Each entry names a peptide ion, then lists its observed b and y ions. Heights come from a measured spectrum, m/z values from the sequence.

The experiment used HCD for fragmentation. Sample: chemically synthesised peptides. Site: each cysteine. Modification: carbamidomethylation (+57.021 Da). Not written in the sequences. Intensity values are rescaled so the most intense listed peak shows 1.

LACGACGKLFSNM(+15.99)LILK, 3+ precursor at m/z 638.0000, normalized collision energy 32
147.113	0.400 = y1
185.128	0.800 = b2
260.197	0.660 = y2
345.159	0.250 = b3
373.281	0.210 = y3
402.181	0.040 = b4
473.218	0.020 = b5
486.365	0.110 = y4
611.865	0.060 = y10 2+
633.400	0.060 = y5
640.376	0.180 = y11 2+
713.817	0.100 = b13 2+
720.391	0.420 = y12 2+
755.910	0.260 = y13 2+
784.420	0.870 = y14 2+
818.365	0.140 = b8
834.475	0.470 = y7
864.436	1.000 = y15 2+
899.954	0.700 = y16 2+
931.449	0.060 = b9
981.544	0.430 = y8
1094.628	0.320 = y9
1222.723	0.040 = y10
1279.744	0.100 = y11
1439.775	0.020 = y12

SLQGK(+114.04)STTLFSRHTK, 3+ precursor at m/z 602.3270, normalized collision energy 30
147.113	0.070 = y1
201.123	0.230 = b2
248.160	0.040 = y2
329.182	0.050 = b3
385.219	0.030 = y3
388.214	0.030 = y6 2+
444.756	0.020 = y7 2+
541.320	0.020 = y4
545.804	0.040 = y9 2+
589.320	0.180 = y10 2+
628.353	0.090 = y5
710.389	0.190 = y11 2+
710.881	0.100 = b12 2+
738.900	1.000 = y12 2+
775.421	0.140 = y6
779.410	0.030 = b13 2+
802.929	0.720 = y13 2+
829.934	0.020 = b14 2+
859.471	0.030 = y14 2+
888.505	0.050 = y7
917.469	0.020 = b8
989.553	0.040 = y8
1090.600	0.020 = y9
1177.621	0.030 = b10

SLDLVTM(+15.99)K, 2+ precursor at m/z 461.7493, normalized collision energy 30
147.113	0.190 = y1
201.123	0.630 = b2
294.148	0.130 = y2
316.150	0.390 = b3
395.196	0.370 = y3
429.234	0.090 = b4
494.264	0.330 = y4
607.348	0.260 = y5
722.375	1.000 = y6

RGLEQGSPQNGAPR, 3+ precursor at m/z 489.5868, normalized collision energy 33
175.119	0.060 = y1
228.632	0.020 = b4 2+
272.172	0.180 = y2
292.661	0.130 = b5 2+
321.172	0.100 = b6 2+
321.670	0.030 = y6 2+
327.214	0.150 = b3
343.209	0.070 = y3
364.688	0.040 = b7 2+
370.196	0.710 = y7 2+
400.230	0.430 = y4
413.214	0.010 = b8 2+
413.712	0.020 = y8 2+
456.257	0.430 = b4
514.273	1.000 = y5
562.776	0.020 = b11 2+
584.315	0.210 = b5
641.337	0.600 = b6
642.332	0.560 = y6
728.369	0.980 = b7
739.385	0.870 = y7
825.421	0.010 = b8
826.417	0.030 = y8
883.438	0.050 = y9
953.480	0.040 = b9

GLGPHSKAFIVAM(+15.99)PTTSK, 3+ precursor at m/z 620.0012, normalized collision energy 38
147.113	0.130 = y1
171.113	0.220 = b2
228.134	0.050 = b3
234.145	0.160 = y2
335.193	0.250 = y3
374.709	0.020 = b8 2+
436.240	0.120 = y4
448.243	0.080 = b9 2+
462.246	0.100 = b5
504.785	0.050 = b10 2+
533.293	1.000 = y5
549.278	0.080 = b6
554.319	0.020 = b11 2+
677.373	0.130 = b7
680.328	0.110 = y6
748.410	0.170 = b8
751.365	0.280 = y7
850.434	0.170 = y8
895.478	0.280 = b9
963.518	0.030 = y9
1008.562	0.100 = b10
1107.631	0.020 = b11
1181.623	0.030 = y11

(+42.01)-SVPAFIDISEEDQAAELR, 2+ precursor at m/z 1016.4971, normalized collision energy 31
175.119	0.180 = y1
229.118	0.030 = b2
288.203	0.270 = y2
326.171	0.230 = b3
397.208	0.400 = b4
417.246	0.200 = y3
488.283	0.130 = y4
544.277	1.000 = b5
559.320	0.150 = y5
657.361	0.180 = b6
687.378	0.190 = y6
772.388	0.030 = b7
802.405	0.150 = y7
818.397	0.020 = y14 2+
885.472	0.030 = b8
902.442	0.280 = y16 2+
931.448	0.190 = y8
972.504	0.020 = b9
1060.491	0.240 = y9
1147.523	0.800 = y10
1260.607	0.250 = y11
1375.634	0.570 = y12
1488.718	0.250 = y13
1544.712	0.020 = b14
1635.786	0.060 = y14
1706.823	0.020 = y15
1803.876	0.020 = y16

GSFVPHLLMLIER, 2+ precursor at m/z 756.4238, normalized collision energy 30
175.119	0.060 = y1
292.129	0.310 = b3
304.162	0.010 = y2
391.198	0.060 = b4
512.802	0.170 = y8 2+
530.330	0.030 = y4
561.329	0.620 = y9 2+
610.863	0.040 = y10 2+
661.370	0.090 = y5
738.393	0.040 = b7
774.454	0.200 = y6
887.538	0.230 = y7
1024.597	0.100 = y8
1095.602	0.020 = b10
1121.650	1.000 = y9
1220.718	0.020 = y10

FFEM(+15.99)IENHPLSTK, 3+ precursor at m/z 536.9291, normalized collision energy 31
147.113	0.420 = y1
248.160	0.170 = y2
273.168	0.100 = y5 2+
295.144	0.380 = b2
335.193	0.340 = y3
398.719	0.090 = y7 2+
448.277	0.060 = y4
463.241	0.140 = y8 2+
519.783	0.290 = y9 2+
545.329	1.000 = y5
593.300	0.480 = y10 2+
657.822	0.830 = y11 2+
682.388	0.270 = y6
731.356	0.550 = y12 2+
796.431	0.350 = y7
925.474	0.430 = y8
1038.558	0.310 = y9

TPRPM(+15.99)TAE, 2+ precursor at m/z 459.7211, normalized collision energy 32
148.060	1.000 = y1
199.108	0.064 = b2
219.098	0.394 = y2
226.634	0.074 = b4 2+
300.152	0.925 = b5 2+
350.676	0.681 = b6 2+
355.209	0.245 = b3
386.195	0.064 = b7 2+
564.233	0.064 = y5
599.297	0.734 = b5
700.345	0.979 = b6
720.334	0.106 = y6
771.382	0.394 = b7
817.387	0.192 = y7

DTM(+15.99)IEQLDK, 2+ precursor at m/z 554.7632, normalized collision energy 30
147.113	0.260 = y1
217.082	0.230 = b2
262.140	0.300 = y2
364.117	0.320 = b3
375.224	0.150 = y3
446.726	0.160 = y7 2+
477.201	0.030 = b4
497.250	0.100 = y8 2+
503.282	0.210 = y4
606.244	0.030 = b5
632.325	0.770 = y5
745.409	1.000 = y6
892.444	0.410 = y7

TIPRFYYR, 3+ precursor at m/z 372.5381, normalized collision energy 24
175.119	0.020 = y1
215.139	0.030 = b2
402.711	0.010 = y5 2+
451.238	1.000 = y6 2+
507.780	0.020 = y7 2+
648.314	0.020 = y4

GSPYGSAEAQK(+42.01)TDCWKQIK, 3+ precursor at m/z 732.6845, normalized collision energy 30
145.061	0.080 = b2
147.113	0.170 = y1
242.114	0.020 = b3
260.197	0.130 = y2
388.255	0.080 = y3
405.177	0.060 = b4
431.734	0.030 = y6 2+
516.350	0.070 = y4
624.824	0.030 = y9 2+
688.853	0.080 = y10 2+
702.430	0.030 = y5
724.372	0.230 = y11 2+
788.893	0.100 = y12 2+
824.412	0.160 = y13 2+
862.460	0.130 = y6
867.928	0.210 = y14 2+
896.438	1.000 = y15 2+
977.487	0.110 = y7
977.970	0.490 = y16 2+
1026.496	0.130 = y17 2+
1078.535	0.230 = y8
1248.641	0.120 = y9
1376.699	0.020 = y10
1447.736	0.050 = y11